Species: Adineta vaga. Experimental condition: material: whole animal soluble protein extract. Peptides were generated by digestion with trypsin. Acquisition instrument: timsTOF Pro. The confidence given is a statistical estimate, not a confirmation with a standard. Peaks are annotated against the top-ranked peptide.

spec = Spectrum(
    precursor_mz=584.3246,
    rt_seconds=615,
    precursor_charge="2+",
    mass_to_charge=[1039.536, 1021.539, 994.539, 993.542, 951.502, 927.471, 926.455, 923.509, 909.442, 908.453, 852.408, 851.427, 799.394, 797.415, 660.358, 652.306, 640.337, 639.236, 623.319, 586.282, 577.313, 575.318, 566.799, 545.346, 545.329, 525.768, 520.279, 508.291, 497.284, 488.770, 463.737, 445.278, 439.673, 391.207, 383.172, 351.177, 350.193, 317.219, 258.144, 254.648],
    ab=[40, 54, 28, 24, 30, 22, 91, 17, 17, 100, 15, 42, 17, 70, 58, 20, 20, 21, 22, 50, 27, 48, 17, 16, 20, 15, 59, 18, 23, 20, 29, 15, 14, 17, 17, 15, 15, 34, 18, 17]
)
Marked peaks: y3 = 317.219, y8^2 = 463.737, b4 = 508.291, y9^2 = 520.279, y5 = 545.329, precursor-H2O^2 = 575.318, b5 = 623.319, y6 = 660.358, y7 = 797.415, b7 = 851.427, b8 = 908.453, y8-NH3 = 909.442, y8 = 926.455, a9 = 993.542, a9 13C = 994.539, b9 = 1021.539, y9 = 1039.536
Call: KLEHDIDGLK (prob. 99%)
Modified residues: none | Precursor mass error: +4.4 ppm | Matched intensity: 62% | Residues whose order the peaks leave open: I6-D7